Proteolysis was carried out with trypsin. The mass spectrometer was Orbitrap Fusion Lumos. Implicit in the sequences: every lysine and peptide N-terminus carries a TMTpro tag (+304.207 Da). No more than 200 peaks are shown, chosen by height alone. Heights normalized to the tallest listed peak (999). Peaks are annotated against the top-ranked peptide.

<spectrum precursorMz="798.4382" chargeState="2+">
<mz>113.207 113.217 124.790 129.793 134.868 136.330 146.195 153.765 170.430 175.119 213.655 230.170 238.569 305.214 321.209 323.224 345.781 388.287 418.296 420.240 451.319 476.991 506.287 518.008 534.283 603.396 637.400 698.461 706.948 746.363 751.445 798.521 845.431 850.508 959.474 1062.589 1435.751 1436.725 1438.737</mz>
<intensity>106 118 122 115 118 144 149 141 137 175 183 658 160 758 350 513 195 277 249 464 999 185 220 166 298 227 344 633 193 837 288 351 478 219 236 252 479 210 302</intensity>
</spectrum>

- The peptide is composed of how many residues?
  8 amino acid residues.

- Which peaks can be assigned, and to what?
  451.319 -> y1 +K, 637.400 -> y2 +W, 751.445 -> y3 +N, 850.508 -> y4 +V, 1062.589 -> y6 +PD, 420.240 -> b1 +D, 534.283 -> b2 +N, 746.363 -> b4 +PD, 845.431 -> b5 +V, 959.474 -> b6 +N, 506.287 -> a2, 305.214 -> cleaved tag

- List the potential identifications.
  DNPDVNWK
Estimated confidence: high